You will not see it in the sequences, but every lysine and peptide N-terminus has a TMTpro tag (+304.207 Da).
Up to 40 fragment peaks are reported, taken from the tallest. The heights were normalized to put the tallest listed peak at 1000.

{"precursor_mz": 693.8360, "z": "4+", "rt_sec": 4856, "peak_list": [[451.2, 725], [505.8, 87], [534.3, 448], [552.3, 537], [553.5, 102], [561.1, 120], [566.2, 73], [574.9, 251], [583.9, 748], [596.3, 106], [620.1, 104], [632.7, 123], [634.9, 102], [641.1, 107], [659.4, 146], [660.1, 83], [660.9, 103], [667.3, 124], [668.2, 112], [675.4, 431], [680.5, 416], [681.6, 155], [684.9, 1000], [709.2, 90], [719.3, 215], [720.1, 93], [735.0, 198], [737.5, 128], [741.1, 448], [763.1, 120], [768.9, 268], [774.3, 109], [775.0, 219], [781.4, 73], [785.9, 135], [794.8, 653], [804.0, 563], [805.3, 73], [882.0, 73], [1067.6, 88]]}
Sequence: QYANDNGVDGVW(diox)TYDDATK
Probability correct: 80%
Not ruled out: nothing close
Annotation: b8(2+) = 583.9, y1 = 451.2, y11(2+) = 804.0, y2 = 552.3, b7(2+) or y2-18 = 534.3, b11(2+) = 719.3, y10-18(2+) = 737.5, b3 = 667.3, b9(2+) = 641.1, b2 = 596.3, b10-18(2+) = 660.9, y2 iso1 = 553.5, b7 = 1067.6, y13(2+) = 882.0, b4 = 781.4

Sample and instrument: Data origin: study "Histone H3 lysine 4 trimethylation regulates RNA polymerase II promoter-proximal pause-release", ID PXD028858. The sample was prepared from Mus musculus. Proteins were digested with trypsin. Instrument: Orbitrap Fusion Lumos (fragmentation by CID). Expect fragment mass errors of up to 0.5 m/z.